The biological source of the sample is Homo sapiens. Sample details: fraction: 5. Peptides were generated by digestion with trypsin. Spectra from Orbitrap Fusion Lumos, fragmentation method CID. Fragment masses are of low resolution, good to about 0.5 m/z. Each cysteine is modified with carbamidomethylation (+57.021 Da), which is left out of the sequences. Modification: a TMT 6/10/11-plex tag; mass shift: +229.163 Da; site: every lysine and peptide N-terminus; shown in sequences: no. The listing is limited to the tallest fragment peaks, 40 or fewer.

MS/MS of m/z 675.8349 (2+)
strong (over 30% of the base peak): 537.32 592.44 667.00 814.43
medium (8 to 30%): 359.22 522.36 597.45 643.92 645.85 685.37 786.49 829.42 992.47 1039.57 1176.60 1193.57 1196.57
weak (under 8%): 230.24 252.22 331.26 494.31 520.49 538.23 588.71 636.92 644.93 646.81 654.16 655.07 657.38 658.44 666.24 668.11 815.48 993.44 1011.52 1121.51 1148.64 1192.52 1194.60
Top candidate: EYYEPQHR, probability 99%
PTMs: only the fixed ones; Order not shown by the fragments: P5-Q6
Peaks accounted for: 814.43 -> b4, 537.32 -> y4, 667.00 -> p-H2O^2+, 992.47 -> y7, 1176.60 -> b7, 1039.57 -> b6, 685.37 -> b3, 359.22 -> b1, 829.42 -> y6, 522.36 -> b2, 786.49 -> a4, 1148.64 -> a7, 815.48 -> b4 13C, 657.38 -> a3, 538.23 -> y4 13C, 1011.52 -> a6, 331.26 -> a1, 666.24 -> y5, 494.31 -> a2, 993.44 -> y7 13C